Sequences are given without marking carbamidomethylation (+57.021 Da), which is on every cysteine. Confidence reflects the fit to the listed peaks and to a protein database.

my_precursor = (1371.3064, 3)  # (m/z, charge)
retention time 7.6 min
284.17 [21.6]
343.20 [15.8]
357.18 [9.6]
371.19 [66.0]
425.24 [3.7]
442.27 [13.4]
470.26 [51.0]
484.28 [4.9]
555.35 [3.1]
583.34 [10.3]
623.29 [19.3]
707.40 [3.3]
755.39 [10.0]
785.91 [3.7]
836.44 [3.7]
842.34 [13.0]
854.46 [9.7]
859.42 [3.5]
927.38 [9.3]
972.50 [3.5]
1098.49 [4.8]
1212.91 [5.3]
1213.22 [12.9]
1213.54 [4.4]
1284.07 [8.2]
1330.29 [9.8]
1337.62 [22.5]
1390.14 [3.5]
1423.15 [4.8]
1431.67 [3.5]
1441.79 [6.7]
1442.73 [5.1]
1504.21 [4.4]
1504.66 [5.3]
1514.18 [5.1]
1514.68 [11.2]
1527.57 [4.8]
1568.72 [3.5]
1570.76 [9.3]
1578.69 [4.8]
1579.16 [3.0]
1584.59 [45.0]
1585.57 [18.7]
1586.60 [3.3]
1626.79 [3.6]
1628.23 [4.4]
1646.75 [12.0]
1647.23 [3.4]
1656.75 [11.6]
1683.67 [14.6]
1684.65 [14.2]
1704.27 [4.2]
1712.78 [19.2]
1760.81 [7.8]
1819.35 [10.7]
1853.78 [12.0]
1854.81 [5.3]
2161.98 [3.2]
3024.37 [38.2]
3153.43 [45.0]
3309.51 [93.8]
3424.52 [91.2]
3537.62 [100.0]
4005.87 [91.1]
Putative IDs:
1. GAEIVLDGVEYMVLELEDILGIVSSGSCCHTDNHDHK, weak
Measured neutral mass: 4110.897 Da
Identified fragments: 284.17: y2 | 343.20: a4 | 371.19: b4 | 442.27: a5 | 470.26: b5 | 555.35: a6 | 583.34: b6 | 755.39: b8 | 854.46: b9 | 927.38: y16++ | 1853.78: y16 | 1854.81: y16 M+1

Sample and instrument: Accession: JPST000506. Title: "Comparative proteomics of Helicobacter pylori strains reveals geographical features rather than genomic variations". Sample details: organism: Helicobacter pylori. The protein sample was treated with trypsin for digestion.